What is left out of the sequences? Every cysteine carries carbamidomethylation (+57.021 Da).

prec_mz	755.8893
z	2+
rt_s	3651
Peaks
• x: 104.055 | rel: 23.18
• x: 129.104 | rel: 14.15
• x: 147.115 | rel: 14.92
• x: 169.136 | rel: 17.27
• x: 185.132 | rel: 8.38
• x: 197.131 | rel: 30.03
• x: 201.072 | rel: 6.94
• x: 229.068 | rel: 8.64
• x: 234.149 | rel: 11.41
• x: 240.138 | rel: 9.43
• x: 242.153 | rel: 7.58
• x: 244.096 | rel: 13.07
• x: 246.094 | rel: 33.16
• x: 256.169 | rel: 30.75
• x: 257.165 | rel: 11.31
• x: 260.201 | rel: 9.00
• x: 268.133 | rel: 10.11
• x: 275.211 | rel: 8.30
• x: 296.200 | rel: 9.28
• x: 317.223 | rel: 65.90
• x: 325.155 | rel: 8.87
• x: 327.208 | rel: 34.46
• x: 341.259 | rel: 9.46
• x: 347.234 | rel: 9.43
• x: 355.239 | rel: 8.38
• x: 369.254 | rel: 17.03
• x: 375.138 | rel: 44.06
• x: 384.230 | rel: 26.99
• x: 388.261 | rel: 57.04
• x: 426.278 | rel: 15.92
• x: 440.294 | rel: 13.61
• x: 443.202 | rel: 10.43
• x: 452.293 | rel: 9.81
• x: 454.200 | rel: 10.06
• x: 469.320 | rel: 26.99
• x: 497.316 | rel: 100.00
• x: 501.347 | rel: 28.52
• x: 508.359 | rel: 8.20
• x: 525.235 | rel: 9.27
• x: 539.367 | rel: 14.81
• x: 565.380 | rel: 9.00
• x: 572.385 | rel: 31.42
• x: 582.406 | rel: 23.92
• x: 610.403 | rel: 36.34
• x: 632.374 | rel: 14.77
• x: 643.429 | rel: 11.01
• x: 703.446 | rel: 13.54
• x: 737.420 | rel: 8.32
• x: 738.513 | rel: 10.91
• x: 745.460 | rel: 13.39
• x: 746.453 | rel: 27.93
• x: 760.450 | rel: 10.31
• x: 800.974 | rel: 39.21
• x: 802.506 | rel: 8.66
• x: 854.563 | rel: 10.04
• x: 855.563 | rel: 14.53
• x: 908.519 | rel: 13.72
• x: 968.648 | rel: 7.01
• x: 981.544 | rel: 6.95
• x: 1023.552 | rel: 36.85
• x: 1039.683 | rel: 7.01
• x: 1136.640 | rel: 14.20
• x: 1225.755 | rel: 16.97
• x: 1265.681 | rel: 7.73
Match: MNEIDYLADVISK
Estimated probability: 99%
Molecular formula: C66H107N15O23S; Monoisotopic mass: 1509.7385 Da; Precursor error: +16.9 ppm; Measured neutral mass: 1509.764 Da; Stretches of unproven order: M1-N2, A8-V10
Identified fragments: 104.06: imm M, 129.10: y1-H2O+, 147.12: y1+, 229.07: b2-NH3+, 234.15: y2+, 246.09: b2+, 347.23: y3+, 375.14: b3+, 632.37: y6+, 745.46: y7+, 908.52: y8+, 1023.55: y9+, 1136.64: y10+, 1265.68: y11+

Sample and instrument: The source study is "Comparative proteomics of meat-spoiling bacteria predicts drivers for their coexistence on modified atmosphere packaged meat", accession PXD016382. The sample: material: bacterial cells; medium: meat simulation medium; time: exponential growth phase. The proteins were cleaved with trypsin. Peptides were fragmented with HCD and the spectra were recorded on Q Exactive HF-X.